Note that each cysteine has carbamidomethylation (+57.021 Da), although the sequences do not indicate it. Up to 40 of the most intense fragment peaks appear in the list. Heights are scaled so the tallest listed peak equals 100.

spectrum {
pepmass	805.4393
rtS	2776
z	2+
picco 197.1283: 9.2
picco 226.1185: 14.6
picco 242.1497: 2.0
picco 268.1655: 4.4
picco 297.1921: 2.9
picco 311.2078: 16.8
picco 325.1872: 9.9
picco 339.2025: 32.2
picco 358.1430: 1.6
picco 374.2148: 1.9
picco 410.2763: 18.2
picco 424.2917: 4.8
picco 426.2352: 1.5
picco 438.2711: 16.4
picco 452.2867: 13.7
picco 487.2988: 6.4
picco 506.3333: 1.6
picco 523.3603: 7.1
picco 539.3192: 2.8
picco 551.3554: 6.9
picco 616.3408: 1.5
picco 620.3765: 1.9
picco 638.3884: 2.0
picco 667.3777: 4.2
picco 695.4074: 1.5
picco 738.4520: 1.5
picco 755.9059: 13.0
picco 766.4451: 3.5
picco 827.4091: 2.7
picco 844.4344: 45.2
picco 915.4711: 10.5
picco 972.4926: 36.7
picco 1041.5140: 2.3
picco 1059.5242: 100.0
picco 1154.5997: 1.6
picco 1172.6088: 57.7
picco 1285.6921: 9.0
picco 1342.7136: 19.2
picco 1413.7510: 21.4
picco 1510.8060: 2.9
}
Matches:
#1 VPAGLISGAPMELQAR	0.99
Chemical formula: C70H120N20O21S; Monoisotopic mass: 1608.8658 Da; Precursor mass error: -1.1 ppm; Matched intensity: 94%; Bonds covered: 12 of 15; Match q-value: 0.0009; Species: Chaetomium thermophilum; Order not fixed by the main ion series: P10-M11, Q14-R16
Ions assigned:
m/z 374.2148: y3
m/z 487.2988: y4
m/z 616.3408: y5
m/z 844.4344: y7
m/z 915.4711: y8
m/z 972.4926: y9
m/z 1059.5242: y10
m/z 1172.6088: y11
m/z 1285.6921: y12
m/z 1342.7136: y13
m/z 1413.7510: y14
m/z 1510.8060: y15
m/z 755.9059: y15(2+)
m/z 197.1283: b2
m/z 268.1655: b3
m/z 325.1872: b4
m/z 438.2711: b5
m/z 551.3554: b6
m/z 638.3884: b7
m/z 695.4074: b8
m/z 766.4451: b9
m/z 827.4091: y7-NH3
m/z 1041.5140: y10-H2O
m/z 1154.5997: y11-H2O
m/z 620.3765: b7-H2O
m/z 297.1921: a4
m/z 410.2763: a5
m/z 523.3603: a6
m/z 738.4520: a9
m/z 226.1185: int. PAG
m/z 242.1497: int. LQ
m/z 339.2025: int. PAGL
m/z 358.1430: int. PME
m/z 452.2867: int. PAGLI
m/z 539.3192: int. PAGLIS

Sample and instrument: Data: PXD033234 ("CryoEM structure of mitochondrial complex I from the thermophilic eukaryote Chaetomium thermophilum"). Sample: Thermochaetoides thermophila. Sample details: material: purified mitochondrial complex I. Protease used: trypsin. The measurements used Orbitrap Fusion Lumos as the mass spectrometer and HCD for fragmentation.